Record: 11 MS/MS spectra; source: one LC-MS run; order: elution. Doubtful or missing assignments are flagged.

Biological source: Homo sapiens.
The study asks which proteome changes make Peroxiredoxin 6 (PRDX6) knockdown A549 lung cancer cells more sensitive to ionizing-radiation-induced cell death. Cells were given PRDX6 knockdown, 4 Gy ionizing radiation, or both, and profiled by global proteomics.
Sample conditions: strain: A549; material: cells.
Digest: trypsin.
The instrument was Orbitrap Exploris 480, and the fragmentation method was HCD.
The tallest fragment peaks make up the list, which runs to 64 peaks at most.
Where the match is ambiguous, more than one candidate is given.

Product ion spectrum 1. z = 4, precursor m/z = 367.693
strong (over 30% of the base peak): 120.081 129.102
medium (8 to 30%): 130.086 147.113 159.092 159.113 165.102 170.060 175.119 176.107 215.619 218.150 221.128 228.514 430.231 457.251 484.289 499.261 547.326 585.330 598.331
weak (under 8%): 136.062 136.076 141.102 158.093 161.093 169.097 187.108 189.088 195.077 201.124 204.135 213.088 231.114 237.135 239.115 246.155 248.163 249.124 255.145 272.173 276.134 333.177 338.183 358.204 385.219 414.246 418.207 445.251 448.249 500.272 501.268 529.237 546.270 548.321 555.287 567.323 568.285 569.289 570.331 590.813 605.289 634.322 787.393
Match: VTSAHK(+57.02)GPDETLR - 20% / VTSAH(+57.02)KGPDETLR - 10% / VTSAHKGPD(+57.02)ETLR - 5% / none of these - 65%
Localization is not certain.
Measured neutral mass: 1466.743 Da
Interpreted peaks, assuming the first: 158.09 is y(1)-NH3, 175.12 is y(1), 201.12 is b(2), 501.27 is y(4)-NH3, 555.29 is y(9)++, 590.81 is y(10)++, 634.32 is y(11)++, 787.39 is y(7)

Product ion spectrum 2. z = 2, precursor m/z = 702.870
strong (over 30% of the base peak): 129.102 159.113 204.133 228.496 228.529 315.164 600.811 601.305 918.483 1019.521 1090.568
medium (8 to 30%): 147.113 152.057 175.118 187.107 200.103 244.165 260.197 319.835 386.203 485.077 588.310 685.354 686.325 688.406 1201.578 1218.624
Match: SVQATTENK(+57.02)ELK - 50% / SVQATTENKE(+57.02)LK - 20% / none of these - 30%
Localization is not certain.
Measured neutral mass: 1403.725 Da
Interpreted peaks, assuming the first: 129.10 is y(1)-H2O, 147.11 is y(1), 159.11 is a(2), 187.11 is b(2), 200.10 is internal QA, 260.20 is y(2), 315.16 is b(3), 386.20 is b(4), 600.81 is y(10)-H2O++, 601.31 is y(10)-NH3++, 688.41 is y(5), 918.48 is y(7), 1019.52 is y(8), 1090.57 is y(9), 1218.62 is y(10)

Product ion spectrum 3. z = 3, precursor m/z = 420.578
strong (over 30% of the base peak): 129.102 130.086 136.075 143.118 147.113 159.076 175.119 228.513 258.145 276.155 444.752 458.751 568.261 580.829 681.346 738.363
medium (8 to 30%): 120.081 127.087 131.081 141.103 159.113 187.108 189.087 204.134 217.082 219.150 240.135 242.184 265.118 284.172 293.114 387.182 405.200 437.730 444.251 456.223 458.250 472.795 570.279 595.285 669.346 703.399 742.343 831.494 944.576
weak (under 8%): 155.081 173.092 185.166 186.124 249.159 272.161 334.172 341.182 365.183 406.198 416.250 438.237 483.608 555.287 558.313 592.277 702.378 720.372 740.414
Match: VSELKEELK(+57.02)K - 35% / VSELKEE(+57.02)LKK - 20% / VSELKE(+57.02)ELKK - 15% / none of these - 30%
Localization is not certain.
Measured neutral mass: 1258.712 Da
Interpreted peaks, assuming the first: 129.10 is y(1)-H2O, 130.09 is y(1)-NH3, 147.11 is y(1), 159.11 is a(2), 187.11 is b(2), 416.25 is y(6)++, 472.80 is y(7)++, 580.83 is y(9)++, 669.35 is b(6)-NH3, 703.40 is y(5), 831.49 is y(6), 944.58 is y(7)

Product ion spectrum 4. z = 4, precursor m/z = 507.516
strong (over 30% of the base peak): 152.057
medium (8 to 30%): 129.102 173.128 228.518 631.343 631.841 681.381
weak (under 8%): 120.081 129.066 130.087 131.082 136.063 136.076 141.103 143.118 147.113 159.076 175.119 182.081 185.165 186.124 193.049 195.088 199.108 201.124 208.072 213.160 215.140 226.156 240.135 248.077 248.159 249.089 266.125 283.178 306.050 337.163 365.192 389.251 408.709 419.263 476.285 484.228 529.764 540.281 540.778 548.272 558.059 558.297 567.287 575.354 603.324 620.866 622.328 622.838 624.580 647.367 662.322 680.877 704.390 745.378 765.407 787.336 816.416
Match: GHAAFTSDPKPTIEVSGK(+57.02)K - 40% / none of these - 60%
Measured neutral mass: 2026.035 Da
Interpreted peaks: 120.08 is imm(F), 129.10 is y(1)-H2O, 130.09 is y(1)-NH3, 147.11 is y(1), 195.09 is b(2), 266.13 is b(3), 337.16 is b(4), 389.25 is y(3), 476.29 is y(4), 484.23 is b(5), 575.35 is y(5), 620.87 is y(11)++, 704.39 is y(6), 787.34 is b(8)

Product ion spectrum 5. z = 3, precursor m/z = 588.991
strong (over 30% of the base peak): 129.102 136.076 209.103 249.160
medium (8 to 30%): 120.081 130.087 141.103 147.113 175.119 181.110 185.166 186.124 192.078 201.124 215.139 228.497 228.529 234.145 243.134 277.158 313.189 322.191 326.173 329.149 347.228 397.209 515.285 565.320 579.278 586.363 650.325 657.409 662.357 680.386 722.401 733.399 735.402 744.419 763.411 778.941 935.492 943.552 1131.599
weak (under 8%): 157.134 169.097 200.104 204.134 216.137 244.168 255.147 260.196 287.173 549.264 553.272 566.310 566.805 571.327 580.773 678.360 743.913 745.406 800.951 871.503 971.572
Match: AHIAQLC(+57.02)EK(+57.02)AGLLQR - 55% / AHIAQLC(+57.02)E(+57.02)KAGLLQR - 20% / none of these - 25%
Localization is not certain.
Measured neutral mass: 1763.951 Da
Interpreted peaks, assuming the first: 175.12 is y(1), 181.11 is a(2), 209.10 is b(2), 322.19 is b(3), 566.31 is y(9)++, 586.36 is y(5), 657.41 is y(6), 678.36 is y(11)-NH3++, 722.40 is y(12)++, 778.94 is y(13)++, 971.57 is y(8), 1131.60 is y(9)

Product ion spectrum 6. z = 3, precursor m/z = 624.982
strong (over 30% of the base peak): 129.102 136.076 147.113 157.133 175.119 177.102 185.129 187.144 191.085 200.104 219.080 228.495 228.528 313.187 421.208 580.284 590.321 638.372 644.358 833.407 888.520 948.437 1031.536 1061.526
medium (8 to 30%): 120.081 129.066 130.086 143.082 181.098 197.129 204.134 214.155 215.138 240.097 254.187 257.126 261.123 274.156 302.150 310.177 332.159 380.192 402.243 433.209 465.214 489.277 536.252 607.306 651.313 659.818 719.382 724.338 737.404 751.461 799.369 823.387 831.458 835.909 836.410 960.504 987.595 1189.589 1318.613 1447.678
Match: IAQLEEQLDNETK(+57.02)ER - 55% / IAQLEEQLDNETKE(+57.02)R - 20% / none of these - 25%
Localization is not certain.
Measured neutral mass: 1871.924 Da
Interpreted peaks, assuming the first: 157.13 is a(2), 175.12 is y(1), 185.13 is b(2), 313.19 is b(3), 489.28 is y(3), 590.32 is y(4), 651.31 is y(10)-NH3++, 659.82 is y(10)++, 719.38 is y(5), 724.34 is y(11)++, 833.41 is y(6), 835.91 is y(13)-H2O++, 836.41 is y(13)-NH3++, 948.44 is y(7), 1061.53 is y(8), 1189.59 is y(9), 1318.61 is y(10), 1447.68 is y(11)

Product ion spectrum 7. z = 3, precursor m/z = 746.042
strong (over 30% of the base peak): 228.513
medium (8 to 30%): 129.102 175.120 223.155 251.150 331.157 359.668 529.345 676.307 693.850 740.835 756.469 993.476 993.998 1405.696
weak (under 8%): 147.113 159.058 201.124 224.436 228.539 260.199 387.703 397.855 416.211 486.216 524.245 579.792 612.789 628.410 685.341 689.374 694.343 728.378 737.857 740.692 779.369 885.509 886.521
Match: HIDSAH(+57.02)LYNNEEQVGLAIR - 65% / none of these - 35%
Measured neutral mass: 2235.104 Da
Interpreted peaks: 175.12 is y(1), 223.16 is a(2), 251.15 is b(2), 359.67 is b(6)++, 416.21 is b(7)++, 486.22 is internal EEQV, 524.25 is b(5), 529.35 is y(5), 628.41 is y(6), 676.31 is b(11)++, 694.34 is y(12)-H2O++, 740.84 is b(12)++, 756.47 is y(7), 885.51 is y(8), 993.48 is y(17)++, 1405.70 is y(12)

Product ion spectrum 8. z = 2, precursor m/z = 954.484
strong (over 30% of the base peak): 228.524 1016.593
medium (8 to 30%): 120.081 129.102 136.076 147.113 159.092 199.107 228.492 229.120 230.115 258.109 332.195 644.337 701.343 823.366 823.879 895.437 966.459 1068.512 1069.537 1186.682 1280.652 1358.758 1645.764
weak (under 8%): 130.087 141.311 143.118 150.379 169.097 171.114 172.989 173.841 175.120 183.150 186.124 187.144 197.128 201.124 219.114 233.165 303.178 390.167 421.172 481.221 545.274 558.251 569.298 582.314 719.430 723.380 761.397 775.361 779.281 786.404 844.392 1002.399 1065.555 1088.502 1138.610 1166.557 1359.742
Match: (+57.02)-AEYEGDGIPTVFVAVAGR - 55% / AE(+57.02)YEGDGIPTVFVAVAGR - 20% / none of these - 25%
Localization is not certain.
Measured neutral mass: 1906.953 Da
Interpreted peaks, assuming the first: 120.08 is imm(F), 136.08 is imm(Y), 175.12 is y(1), 230.12 is a(2), 258.11 is b(2), 303.18 is y(3), 421.17 is b(3), 719.43 is y(7), 779.28 is b(7), 1016.59 is y(10), 1186.68 is y(12), 1358.76 is y(14)

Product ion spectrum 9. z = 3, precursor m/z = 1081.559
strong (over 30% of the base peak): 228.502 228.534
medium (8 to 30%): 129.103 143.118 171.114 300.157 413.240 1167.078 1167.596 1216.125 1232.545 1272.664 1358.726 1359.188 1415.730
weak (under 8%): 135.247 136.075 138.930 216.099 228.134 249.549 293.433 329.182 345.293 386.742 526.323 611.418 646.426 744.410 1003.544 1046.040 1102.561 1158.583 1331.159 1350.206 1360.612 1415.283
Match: AVELLGDIVQ(+0.98)NC(+57.02)SLEDSQIEKERDVILR - 20% / AVELLGDIVQNC(+57.02)SLEDSQ(+0.98)IEKERDVILR - 5% / none of these - 75%
Localization is not certain.
Measured neutral mass: 3241.655 Da
Interpreted peaks, assuming the first: 143.12 is a(2), 171.11 is b(2), 300.16 is b(3), 329.18 is internal SQI, 413.24 is b(4), 526.32 is b(5), 1102.56 is y(18)++, 1158.58 is y(19)-NH3++, 1167.08 is y(19)++, 1359.19 is y(23)++, 1415.73 is y(24)++

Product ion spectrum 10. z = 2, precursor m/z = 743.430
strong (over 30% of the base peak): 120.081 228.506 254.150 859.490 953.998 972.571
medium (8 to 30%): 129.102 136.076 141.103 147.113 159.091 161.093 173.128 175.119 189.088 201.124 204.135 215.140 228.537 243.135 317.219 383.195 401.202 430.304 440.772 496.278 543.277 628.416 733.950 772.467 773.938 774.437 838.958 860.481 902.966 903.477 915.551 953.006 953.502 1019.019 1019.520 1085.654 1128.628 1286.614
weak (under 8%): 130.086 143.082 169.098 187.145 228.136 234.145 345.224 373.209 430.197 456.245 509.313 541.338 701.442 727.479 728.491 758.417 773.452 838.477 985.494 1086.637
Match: unassigned
Measured neutral mass: 1484.845 Da

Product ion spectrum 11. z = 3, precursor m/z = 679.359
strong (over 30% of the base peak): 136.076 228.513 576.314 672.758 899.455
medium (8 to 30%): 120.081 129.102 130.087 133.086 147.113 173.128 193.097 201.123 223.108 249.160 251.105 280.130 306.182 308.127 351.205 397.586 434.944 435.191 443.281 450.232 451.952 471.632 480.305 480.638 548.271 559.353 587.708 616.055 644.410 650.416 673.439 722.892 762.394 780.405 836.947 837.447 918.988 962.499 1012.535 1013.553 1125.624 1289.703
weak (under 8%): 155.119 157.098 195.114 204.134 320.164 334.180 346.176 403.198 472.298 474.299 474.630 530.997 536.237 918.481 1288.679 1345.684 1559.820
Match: LSYLD(+57.02)VYLIHWPQGFK - 60% / none of these - 40%
Measured neutral mass: 2035.055 Da
Interpreted peaks: 120.08 is imm(F), 129.10 is y(1)-H2O, 130.09 is y(1)-NH3, 136.08 is imm(Y), 147.11 is y(1), 173.13 is a(2), 201.12 is b(2), 334.18 is y(3)-NH3, 346.18 is b(3)-H2O, 351.21 is y(3), 435.19 is internal D(+57.02)VY, 450.23 is y(7)++, 536.24 is internal SYLD(+57.02), 548.27 is internal YLD(+57.02)V, 576.31 is y(5), 762.39 is y(6), 780.41 is y(12)++, 836.95 is y(13)++, 837.45 is y(13)++ isotope, 899.46 is y(7), 918.48 is y(14)++, 918.99 is y(14)++ isotope, 1012.54 is y(8), 1125.62 is y(9), 1288.68 is y(10), 1559.82 is y(12)